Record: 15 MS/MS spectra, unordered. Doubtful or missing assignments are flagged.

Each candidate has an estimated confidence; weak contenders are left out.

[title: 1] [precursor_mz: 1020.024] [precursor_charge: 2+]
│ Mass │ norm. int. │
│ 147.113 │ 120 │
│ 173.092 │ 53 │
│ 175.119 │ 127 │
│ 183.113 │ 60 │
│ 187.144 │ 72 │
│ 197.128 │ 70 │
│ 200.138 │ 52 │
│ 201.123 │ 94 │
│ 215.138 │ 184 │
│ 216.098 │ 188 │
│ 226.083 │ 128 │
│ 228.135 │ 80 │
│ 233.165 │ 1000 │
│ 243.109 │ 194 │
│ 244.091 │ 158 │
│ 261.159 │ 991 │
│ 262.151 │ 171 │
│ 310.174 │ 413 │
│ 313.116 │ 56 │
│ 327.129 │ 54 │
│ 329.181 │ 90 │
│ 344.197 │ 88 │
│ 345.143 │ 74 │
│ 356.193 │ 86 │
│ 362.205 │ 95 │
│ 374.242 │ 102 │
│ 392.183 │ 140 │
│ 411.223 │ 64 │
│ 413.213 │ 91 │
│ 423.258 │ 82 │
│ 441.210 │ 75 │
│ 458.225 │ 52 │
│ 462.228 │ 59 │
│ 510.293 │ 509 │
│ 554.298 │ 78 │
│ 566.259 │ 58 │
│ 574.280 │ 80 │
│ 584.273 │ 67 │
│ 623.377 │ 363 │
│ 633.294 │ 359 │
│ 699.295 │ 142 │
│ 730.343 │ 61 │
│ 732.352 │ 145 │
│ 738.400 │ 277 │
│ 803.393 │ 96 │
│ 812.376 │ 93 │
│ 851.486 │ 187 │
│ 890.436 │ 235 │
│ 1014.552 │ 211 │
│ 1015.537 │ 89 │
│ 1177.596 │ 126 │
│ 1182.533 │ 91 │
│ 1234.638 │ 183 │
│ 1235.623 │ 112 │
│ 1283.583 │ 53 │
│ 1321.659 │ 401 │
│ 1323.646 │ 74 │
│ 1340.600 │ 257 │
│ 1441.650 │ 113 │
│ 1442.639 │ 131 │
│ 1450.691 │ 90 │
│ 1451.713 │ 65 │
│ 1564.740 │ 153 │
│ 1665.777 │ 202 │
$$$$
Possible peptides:
1) LFLTNESGYYLDISLYK [moderate, 65%]
2) LFITNESGYYLDISLYK [very low, 30%]
Precursor neutral mass: 2038.033 Da
Assigned peaks (top candidate): 233.17 a2 | 261.16 b2 | 510.29 y4 | 310.17 y2 | 1321.66 y11 | 623.38 y5 | 738.40 y6 | 1014.55 y8 | 1665.78 y14 | 216.10 internal TN | 851.49 y7 | 215.14 internal LT | 1234.64 y10 | 244.09 internal NE | 1564.74 y13 | 392.18 internal YLD | 226.08 internal NE-H2O | 1177.60 y9 | 147.11 y1 | 374.24 b3 | 362.21 internal FLT | 201.12 internal IS | 329.18 internal LTN | 1450.69 y12 | 344.20 internal FLT-H2O | 423.26 y3 | 187.14 internal LT-CO | 197.13 internal LT-H2O | 183.11 internal IS-H2O | 458.23 internal LTNE

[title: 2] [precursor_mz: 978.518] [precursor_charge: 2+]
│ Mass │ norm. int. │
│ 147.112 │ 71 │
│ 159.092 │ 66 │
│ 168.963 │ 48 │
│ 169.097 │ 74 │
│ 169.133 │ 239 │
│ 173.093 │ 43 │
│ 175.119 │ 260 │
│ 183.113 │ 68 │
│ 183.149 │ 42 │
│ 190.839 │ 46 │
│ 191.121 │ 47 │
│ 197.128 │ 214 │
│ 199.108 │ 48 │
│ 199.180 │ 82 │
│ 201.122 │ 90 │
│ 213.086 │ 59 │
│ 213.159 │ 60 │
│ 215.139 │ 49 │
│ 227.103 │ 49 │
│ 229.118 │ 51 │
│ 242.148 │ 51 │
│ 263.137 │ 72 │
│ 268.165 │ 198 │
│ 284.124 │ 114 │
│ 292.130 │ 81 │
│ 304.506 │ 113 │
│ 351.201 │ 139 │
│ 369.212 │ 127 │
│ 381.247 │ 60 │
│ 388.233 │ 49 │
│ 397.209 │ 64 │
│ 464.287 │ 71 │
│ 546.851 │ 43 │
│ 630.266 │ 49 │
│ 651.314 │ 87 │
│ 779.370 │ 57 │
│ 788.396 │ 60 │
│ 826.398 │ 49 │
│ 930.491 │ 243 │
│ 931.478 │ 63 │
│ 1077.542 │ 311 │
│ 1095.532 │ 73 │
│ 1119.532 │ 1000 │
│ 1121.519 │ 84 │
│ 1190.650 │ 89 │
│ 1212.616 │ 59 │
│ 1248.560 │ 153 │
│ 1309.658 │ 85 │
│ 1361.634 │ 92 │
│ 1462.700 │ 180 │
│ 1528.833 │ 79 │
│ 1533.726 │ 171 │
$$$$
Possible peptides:
1) LLPVATLEPGWQFGSAGGR [high, 90%]
Share of listed intensity explained: 45% | Precursor neutral mass: 1955.021 Da | Order not fixed by the main ion series: L1-V4, P9-W11, F13-G18
Assigned peaks: 1119.53 y11 | 175.12 y1 | 268.17 internal PVA | 1462.70 y14 | 1533.73 y15 | 1248.56 y12 | 369.21 internal PVAT | 284.12 internal EPG | 1361.63 y13 | 651.31 y7 | 199.18 a2 | 159.09 imm W | 381.25 internal LPVA | 779.37 y8

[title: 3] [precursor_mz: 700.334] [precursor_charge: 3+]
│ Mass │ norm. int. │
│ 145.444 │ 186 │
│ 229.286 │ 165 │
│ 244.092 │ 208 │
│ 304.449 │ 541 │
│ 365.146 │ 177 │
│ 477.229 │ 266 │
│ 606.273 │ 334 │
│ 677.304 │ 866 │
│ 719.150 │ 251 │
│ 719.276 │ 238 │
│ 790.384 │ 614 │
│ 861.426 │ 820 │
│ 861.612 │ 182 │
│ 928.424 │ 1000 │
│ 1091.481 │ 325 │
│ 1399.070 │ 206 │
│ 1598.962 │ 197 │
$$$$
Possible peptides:
1) DKVYHLEC[+71.0371]FKC[+71.0371]AAC[+71.0371]QK [low, 60%]
Precursor neutral mass: 2097.980 Da
Assigned peaks: 928.42 y14^2 | 790.38 b12^2

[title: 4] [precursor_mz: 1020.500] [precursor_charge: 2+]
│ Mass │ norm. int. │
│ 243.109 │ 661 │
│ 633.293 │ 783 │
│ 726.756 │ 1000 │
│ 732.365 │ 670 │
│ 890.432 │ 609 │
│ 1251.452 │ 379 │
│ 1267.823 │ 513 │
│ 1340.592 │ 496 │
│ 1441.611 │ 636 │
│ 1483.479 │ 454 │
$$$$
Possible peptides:
1) GNVYAQGNLVEYYYKMK [low, 60%]
Precursor neutral mass: 2038.985 Da
Assigned peaks: 633.29 b6 | 732.37 y5

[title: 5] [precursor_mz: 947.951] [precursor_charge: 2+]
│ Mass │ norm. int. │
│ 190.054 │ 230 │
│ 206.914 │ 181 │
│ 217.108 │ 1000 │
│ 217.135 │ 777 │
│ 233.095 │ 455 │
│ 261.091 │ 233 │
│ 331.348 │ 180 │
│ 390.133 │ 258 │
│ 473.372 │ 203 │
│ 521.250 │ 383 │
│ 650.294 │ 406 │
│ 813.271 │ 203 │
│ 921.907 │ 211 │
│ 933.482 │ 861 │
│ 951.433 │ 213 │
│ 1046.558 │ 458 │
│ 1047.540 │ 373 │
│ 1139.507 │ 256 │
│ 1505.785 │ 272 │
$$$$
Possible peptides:
1) MEEDGSTVLGLLESSAEK [high, 90%]
Share of listed intensity explained: 47% | Precursor neutral mass: 1893.887 Da | Order not fixed by the main ion series: M1-E2, D4-V8, G10-L12, S14-K18
Assigned peaks: 933.48 y9 | 1046.56 y10 | 233.10 a2 | 650.29 y6 | 521.25 y5 | 1505.79 y15 | 390.13 b3 | 261.09 b2

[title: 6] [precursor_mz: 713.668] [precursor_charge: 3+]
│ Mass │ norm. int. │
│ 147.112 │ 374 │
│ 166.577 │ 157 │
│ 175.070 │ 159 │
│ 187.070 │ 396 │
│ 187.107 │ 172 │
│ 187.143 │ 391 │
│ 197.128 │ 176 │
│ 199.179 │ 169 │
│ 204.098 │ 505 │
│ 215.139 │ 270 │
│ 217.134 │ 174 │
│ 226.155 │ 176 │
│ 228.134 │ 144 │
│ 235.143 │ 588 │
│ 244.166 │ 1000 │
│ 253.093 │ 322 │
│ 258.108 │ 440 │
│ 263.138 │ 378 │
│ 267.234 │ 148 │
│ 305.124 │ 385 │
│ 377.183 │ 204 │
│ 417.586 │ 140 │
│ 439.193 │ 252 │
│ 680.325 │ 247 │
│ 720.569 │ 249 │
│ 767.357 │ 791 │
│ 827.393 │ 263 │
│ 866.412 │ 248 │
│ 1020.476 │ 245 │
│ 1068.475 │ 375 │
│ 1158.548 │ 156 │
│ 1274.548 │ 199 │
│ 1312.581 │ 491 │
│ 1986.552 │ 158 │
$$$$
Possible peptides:
1) SSTISVHDPFSDVSDSSFPK [high, 90%]
Share of listed intensity explained: 60% | Precursor neutral mass: 2137.982 Da | Order not fixed by the main ion series: T3-D8, P9-F10, D15-F18
Assigned peaks: 244.17 y2 | 767.36 y7 | 1312.58 y12 | 258.11 b3-H2O | 187.14 internal TI-CO | 1068.48 y10 | 147.11 y1 | 253.09 internal HD | 215.14 internal TI | 827.39 b8 | 439.19 internal SVHD | 866.41 y8 | 680.33 y6 | 226.16 y2-H2O | 197.13 internal TI-H2O | 187.11 internal SV | 175.07 b2 | 1158.55 b11

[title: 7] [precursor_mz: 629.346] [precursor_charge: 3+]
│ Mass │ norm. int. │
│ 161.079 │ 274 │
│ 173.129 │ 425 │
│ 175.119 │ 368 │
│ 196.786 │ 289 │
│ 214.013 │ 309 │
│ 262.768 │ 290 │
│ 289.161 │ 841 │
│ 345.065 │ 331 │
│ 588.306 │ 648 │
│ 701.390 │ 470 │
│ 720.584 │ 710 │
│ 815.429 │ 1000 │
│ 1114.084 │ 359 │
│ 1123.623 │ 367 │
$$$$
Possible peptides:
1) GGHPPAIQSLINLLADNR [high, 90%]
Share of listed intensity explained: 50% | Precursor neutral mass: 1885.016 Da | Order not fixed by the main ion series: G1-I11, L14-D16
Assigned peaks: 815.43 y7 | 289.16 y2 | 588.31 y5 | 701.39 y6 | 175.12 y1

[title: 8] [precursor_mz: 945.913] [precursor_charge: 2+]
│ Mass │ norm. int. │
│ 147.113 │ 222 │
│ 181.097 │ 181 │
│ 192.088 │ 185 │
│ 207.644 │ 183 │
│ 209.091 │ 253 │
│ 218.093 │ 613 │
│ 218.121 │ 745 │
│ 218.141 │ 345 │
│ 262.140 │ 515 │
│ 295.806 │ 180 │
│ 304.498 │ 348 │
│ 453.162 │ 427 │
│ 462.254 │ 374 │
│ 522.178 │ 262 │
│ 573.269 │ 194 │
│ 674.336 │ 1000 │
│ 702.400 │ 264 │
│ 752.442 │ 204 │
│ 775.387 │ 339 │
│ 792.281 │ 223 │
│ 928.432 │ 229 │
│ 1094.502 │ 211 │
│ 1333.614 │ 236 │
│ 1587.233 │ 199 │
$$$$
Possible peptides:
1) EPEDSTSNQQTPDSIDK [high, 90%]
Share of listed intensity explained: 45% | Precursor neutral mass: 1889.811 Da | Order not fixed by the main ion series: E1-S5, T6-S7, N8-Q10, P12-D13, S14-I15
Assigned peaks: 674.34 y6 | 262.14 y2 | 453.16 b4-H2O | 462.25 y4 | 775.39 y7 | 209.09 b2-H2O | 1333.61 y12 | 147.11 y1 | 573.27 y10^2

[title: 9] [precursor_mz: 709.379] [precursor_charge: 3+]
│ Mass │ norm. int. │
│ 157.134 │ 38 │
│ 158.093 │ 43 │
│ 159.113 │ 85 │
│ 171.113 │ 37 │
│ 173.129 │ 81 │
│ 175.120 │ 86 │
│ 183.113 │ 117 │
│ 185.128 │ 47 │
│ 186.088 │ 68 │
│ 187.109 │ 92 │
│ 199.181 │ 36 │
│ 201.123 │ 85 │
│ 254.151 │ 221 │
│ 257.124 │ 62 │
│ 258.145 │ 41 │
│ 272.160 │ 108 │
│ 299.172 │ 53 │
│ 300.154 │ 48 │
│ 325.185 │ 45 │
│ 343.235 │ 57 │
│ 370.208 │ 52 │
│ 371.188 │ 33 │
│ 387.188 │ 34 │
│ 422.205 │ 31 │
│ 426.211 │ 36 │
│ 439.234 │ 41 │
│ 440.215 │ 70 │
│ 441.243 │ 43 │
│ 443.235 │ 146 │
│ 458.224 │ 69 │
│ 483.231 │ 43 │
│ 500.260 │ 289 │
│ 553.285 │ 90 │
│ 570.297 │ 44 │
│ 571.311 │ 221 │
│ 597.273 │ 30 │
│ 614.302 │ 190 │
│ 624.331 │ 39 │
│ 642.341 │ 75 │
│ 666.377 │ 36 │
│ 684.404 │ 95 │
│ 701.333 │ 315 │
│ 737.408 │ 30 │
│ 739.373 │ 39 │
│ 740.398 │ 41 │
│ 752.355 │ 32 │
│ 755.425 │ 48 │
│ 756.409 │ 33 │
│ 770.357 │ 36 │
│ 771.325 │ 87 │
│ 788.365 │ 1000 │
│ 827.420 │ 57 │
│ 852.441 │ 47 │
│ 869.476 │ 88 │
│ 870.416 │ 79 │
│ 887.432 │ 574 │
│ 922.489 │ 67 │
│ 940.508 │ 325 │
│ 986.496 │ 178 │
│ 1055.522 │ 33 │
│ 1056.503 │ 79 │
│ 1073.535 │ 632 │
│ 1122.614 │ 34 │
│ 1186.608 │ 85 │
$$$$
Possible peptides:
1) LSAVEAIANAISVVSSNGPGNR [very high, 99%]
Share of listed intensity explained: 88% | Precursor neutral mass: 2125.115 Da | Order not fixed by the main ion series: L1-S2, V4-A6, P19-N21
Assigned peaks: 788.37 y8 | 1073.54 y11 | 887.43 y9 | 940.51 b10 | 701.33 y7 | 500.26 y5 | 254.15 b3-H2O | 571.31 b6 | 614.30 y6 | 986.50 y10 | 443.24 y4 | 183.11 b2-H2O | 272.16 b3 | 684.40 b7 | 187.11 internal SV | 869.48 b9 | 771.33 y8-NH3 | 175.12 y1 | 201.12 b2 | 1186.61 y12 | 159.11 internal SV-CO | 173.13 a2 | 870.42 y9-NH3 | 1056.50 y11-NH3 | 186.09 internal AN | 922.49 b10-H2O | 257.12 internal ANA | 299.17 internal IAN | 370.21 internal AIAN | 300.15 internal AVE | 755.43 b8 | 852.44 b9-NH3 | 185.13 internal AI | 483.23 y5-NH3 | 158.09 y1-NH3 | 258.15 internal SAV | 157.13 internal AI-CO | 171.11 internal AV | 770.36 y8-H2O | 666.38 b7-H2O | 426.21 y4-NH3 | 1122.61 b12-H2O | 387.19 internal SAVE | 1055.52 y11-H2O | 737.41 b8-H2O | 597.27 y6-NH3

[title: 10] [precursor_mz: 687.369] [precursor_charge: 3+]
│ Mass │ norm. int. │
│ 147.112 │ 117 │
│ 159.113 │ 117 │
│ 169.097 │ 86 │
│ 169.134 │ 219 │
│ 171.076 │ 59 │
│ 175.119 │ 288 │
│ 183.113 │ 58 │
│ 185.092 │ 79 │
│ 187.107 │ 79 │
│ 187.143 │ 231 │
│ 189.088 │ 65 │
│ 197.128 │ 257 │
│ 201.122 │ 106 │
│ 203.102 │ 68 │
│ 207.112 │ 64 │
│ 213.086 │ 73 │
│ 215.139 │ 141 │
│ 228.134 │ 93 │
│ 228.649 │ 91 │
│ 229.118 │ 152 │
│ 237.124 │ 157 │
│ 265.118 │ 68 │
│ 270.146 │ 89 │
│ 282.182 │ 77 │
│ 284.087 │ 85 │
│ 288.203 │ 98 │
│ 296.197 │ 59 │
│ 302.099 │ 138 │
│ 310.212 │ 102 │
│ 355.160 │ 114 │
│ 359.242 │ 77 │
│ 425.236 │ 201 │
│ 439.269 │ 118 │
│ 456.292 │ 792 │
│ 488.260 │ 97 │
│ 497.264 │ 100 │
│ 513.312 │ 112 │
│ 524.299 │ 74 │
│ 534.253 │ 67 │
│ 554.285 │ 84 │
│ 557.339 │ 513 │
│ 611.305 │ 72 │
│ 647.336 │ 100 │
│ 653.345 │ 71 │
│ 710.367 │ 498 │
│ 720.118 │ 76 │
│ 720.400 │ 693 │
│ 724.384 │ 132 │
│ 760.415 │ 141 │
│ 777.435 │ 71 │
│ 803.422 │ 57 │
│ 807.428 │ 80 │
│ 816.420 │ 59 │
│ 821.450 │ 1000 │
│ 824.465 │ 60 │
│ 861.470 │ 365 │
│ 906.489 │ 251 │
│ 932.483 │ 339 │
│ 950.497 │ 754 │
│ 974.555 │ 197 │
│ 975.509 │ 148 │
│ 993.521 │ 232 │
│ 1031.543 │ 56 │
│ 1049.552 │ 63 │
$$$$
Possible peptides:
1) VPVLDEGLTSVETYTPAIR [very high, 99%]
Share of listed intensity explained: 77% | Precursor neutral mass: 2059.085 Da | Order not fixed by the main ion series: V1-P2, L4-D5, L8-S10
Assigned peaks: 821.45 y7 | 456.29 y4 | 950.50 y8 | 720.40 y6 | 557.34 y5 | 710.37 b7 | 932.48 y17^2 | 175.12 y1 | 197.13 b2 | 906.49 b9-H2O | 993.52 b10-H2O | 187.14 internal LT-CO | 169.13 a2 | 425.24 internal PVLD | 237.12 internal TY-CO | 229.12 internal LD | 215.14 internal LT | 302.10 internal DEG | 439.27 y4-NH3 | 159.11 internal SV-CO | 201.12 internal LD-CO | 310.21 internal PVL | 288.20 y2 | 228.65 y4^2 | 270.15 internal TPA | 169.10 internal PA | 284.09 internal DEG-H2O | 554.29 internal PVLDE | 187.11 internal SV | 359.24 y3 | 282.18 internal PAI | 524.30 b5 | 611.31 internal PVLDEG | 653.35 b6 | 265.12 internal TY | 189.09 internal TS | 1049.55 y9 | 296.20 b3 | 171.08 internal TS-H2O | 1031.54 y9-H2O

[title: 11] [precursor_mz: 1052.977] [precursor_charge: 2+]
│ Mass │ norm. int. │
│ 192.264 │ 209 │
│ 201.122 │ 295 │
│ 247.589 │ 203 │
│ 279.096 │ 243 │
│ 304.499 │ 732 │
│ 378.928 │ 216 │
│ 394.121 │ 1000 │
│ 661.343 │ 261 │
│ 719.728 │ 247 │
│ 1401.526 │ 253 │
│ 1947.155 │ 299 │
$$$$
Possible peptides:
1) YDDIEGANYFQQANELSK [low, 60%]
Precursor neutral mass: 2103.939 Da
Assigned peaks: 394.12 b3 | 661.34 y6 | 279.10 b2

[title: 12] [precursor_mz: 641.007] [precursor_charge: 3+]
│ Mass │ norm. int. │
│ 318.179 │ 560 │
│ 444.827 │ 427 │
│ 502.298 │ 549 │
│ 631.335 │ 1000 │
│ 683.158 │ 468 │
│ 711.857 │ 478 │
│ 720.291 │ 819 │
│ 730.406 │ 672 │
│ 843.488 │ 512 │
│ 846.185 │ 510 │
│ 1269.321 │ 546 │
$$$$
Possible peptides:
1) GPGTSFEFALAIVEALNGK [high, 90%]
Share of listed intensity explained: 50% | Precursor neutral mass: 1919.999 Da | Order not fixed by the main ion series: G1-A11, A15-L16, N17-K19
Assigned peaks: 631.34 y6 | 730.41 y7 | 318.18 y3 | 502.30 y5 | 843.49 y8

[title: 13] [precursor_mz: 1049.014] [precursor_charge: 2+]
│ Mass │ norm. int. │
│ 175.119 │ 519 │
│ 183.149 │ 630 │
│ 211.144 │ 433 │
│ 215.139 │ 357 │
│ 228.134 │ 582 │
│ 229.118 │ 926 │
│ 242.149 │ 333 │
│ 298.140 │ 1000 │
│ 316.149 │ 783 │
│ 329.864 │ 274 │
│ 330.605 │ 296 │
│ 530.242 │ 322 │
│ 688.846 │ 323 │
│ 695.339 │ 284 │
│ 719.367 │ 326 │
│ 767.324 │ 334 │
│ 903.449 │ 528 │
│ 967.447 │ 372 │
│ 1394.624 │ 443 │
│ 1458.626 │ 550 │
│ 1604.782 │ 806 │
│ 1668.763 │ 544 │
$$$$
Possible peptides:
1) IDSLPLTENFSLQTDM[Oxidation]TR [high, 90%]
Share of listed intensity explained: 74% | Precursor neutral mass: 2096.013 Da | Order not fixed by the main ion series: I1-D2, P5-L6, T7-F10, S11-L12, Q13-T17
Assigned peaks: 298.14 b3-H2O | 229.12 b2 | 1604.78 y14-CH4SO | 316.15 b3 | 183.15 internal LP-CO | 1458.63 y12 | 1668.76 y14 | 903.45 y8-CH4SO | 175.12 y1 | 211.14 internal LP | 967.45 y8 | 215.14 internal LT | 767.32 y6 | 242.15 internal LQ

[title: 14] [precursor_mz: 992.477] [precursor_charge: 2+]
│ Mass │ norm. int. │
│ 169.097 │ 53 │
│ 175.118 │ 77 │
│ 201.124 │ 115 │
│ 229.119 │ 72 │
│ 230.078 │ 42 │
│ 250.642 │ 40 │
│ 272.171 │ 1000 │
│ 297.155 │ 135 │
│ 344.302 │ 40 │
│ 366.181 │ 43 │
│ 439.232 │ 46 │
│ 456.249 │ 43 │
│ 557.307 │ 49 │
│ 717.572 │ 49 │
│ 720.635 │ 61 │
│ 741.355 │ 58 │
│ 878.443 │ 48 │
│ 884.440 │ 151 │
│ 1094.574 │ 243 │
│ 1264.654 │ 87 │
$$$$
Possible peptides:
1) EVMPAQSM[Oxidation]PLPTELGDPR [moderate, 80%]
2) EVM[Oxidation]PAQSMPLPTELGDPR [very low, 10%]
Precursor neutral mass: 1982.939 Da
Assigned peaks (top candidate): 272.17 y2 | 1094.57 y10 | 884.44 y8 | 297.16 internal PAQ | 201.12 a2 | 1264.65 y12-CH4SO | 175.12 y1 | 229.12 b2 | 169.10 internal PA | 557.31 y5

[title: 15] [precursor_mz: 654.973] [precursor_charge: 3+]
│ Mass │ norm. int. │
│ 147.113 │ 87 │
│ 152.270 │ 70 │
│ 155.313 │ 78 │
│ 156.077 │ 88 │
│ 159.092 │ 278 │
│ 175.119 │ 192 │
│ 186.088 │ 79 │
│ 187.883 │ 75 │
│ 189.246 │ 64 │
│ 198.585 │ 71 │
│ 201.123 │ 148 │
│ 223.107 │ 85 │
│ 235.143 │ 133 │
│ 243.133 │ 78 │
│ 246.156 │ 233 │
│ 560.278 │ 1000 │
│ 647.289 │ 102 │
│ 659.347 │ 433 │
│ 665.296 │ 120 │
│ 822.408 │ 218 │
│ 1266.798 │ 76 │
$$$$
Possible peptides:
1) NAHSATTWSGQYVGGAEAR [high, 90%]
Share of listed intensity explained: 69% | Precursor neutral mass: 1961.897 Da | Order not fixed by the main ion series: N1-A2, H3-Q11, G14-E17
Assigned peaks: 560.28 y6 | 659.35 y7 | 159.09 imm W | 246.16 y2 | 822.41 y8 | 175.12 y1 | 665.30 b7-H2O | 186.09 b2

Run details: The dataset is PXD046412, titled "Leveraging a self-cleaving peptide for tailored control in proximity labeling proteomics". Sample species: Homo sapiens. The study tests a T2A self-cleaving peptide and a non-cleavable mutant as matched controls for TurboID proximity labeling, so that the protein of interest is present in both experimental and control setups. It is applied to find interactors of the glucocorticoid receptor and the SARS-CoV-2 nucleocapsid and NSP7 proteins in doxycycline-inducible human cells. Cleaved with trypsin. The data come from Q Exactive HF. These are deconvoluted peaks, so an ion of higher charge, the precursor included, can appear at its 1+ m/z.